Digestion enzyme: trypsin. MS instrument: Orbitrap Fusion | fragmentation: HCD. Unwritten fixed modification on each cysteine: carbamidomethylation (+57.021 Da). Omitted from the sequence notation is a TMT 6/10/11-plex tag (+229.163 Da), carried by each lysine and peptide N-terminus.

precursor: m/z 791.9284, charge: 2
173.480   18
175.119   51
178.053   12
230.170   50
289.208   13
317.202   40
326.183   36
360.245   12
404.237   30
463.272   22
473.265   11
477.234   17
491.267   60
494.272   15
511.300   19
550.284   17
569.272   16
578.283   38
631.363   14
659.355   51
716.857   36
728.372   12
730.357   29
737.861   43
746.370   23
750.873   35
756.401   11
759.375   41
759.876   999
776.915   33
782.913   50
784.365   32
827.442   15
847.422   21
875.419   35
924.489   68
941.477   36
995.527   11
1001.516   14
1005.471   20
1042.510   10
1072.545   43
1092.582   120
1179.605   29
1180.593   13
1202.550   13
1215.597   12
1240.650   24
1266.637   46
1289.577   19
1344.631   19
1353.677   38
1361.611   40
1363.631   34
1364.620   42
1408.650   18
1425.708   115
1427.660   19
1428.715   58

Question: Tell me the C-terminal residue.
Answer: Arginine, R.

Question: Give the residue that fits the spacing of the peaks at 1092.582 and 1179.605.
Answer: Observed difference: 87.023. Matching residue: serine (S). Residue mass: 87.032.

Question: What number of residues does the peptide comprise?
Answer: A total of 15 residues.

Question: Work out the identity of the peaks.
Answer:
y1 +R 175.119
y5 511.300
y10 924.489
y11 +A 995.527
y12 +P 1092.582
y13 +S 1179.605
y14 +S 1266.637
b1 +S 317.202
b2 +S 404.237
b3 +S 491.267
b5 +PA 659.355
b6 +P 756.401
b7 +A 827.442
b9 +SS 1001.516
b10 +A 1072.545
b12 +PA 1240.650
y3-NH3 326.183
y5-NH3 494.272
b3-H2O 473.265
a1 289.208
a3 463.272
a5 631.363
parent-H2O++ 782.913
intact tag 230.170

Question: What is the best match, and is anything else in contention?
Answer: SSSPAPASSAPAPAR
Est. probability: 90%